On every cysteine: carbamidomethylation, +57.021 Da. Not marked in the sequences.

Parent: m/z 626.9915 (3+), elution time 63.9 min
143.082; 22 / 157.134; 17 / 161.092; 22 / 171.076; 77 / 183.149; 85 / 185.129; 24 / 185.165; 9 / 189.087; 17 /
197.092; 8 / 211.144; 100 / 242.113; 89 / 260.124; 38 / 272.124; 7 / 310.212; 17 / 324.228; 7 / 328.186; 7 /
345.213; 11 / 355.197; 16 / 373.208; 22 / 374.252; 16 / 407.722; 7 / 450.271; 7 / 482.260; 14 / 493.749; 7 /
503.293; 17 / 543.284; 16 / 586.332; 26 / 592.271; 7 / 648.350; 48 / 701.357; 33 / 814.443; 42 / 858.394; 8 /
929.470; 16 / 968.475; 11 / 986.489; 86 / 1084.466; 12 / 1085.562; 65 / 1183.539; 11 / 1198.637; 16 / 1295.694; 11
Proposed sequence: STALLPLVGDIDT(+79.97)ERAK [98%]
Elemental formula: C78H136N21O30P | Calculated monoisotopic mass: 1877.9500 Da | Share of listed intensity explained: 93% | Bonds covered: 7 of 16 | Neutral mass: 1877.953 Da | Order taken from the database: S1-T2, L5-L7, G9-T13, R15-K17
Annotation: 211.144: LP internal, 242.113: b3-H2O, 986.489: y9-H3PO4, 183.149: LP-CO internal, 171.076: b2-H2O, 1085.562: y10-H3PO4, 648.350: y12-H3PO4 2+, 814.443: y7-H3PO4, 260.124: b3, 701.357: y6-H3PO4, 586.332: y5-H3PO4, 185.129: AL internal, 373.208: b4, 161.092: a2, 189.087: b2, 503.293: y4, 310.212: PLV internal, 157.134: AL-CO internal, 355.197: b4-H2O, 543.284: y10-H3PO4 2+, 374.252: y3, 929.470: y8-H3PO4, 1198.637: y11-H3PO4, 482.260: PLVGD internal, 1084.466: y9, 345.213: a4, 1183.539: y10, 1295.694: y12-H3PO4, 324.228: LLP internal, 493.749: y9-H3PO4 2+, 272.124: VGD internal, 592.271: y10 2+, 407.722: y7-H3PO4 2+

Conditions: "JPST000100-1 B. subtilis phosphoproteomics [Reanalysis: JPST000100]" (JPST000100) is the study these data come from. The specimen is from Bacillus subtilis. The sample: extract: phosphopeptide enrichment. Proteins were proteolysed with trypsin. Spectra from TripleTOF 5600.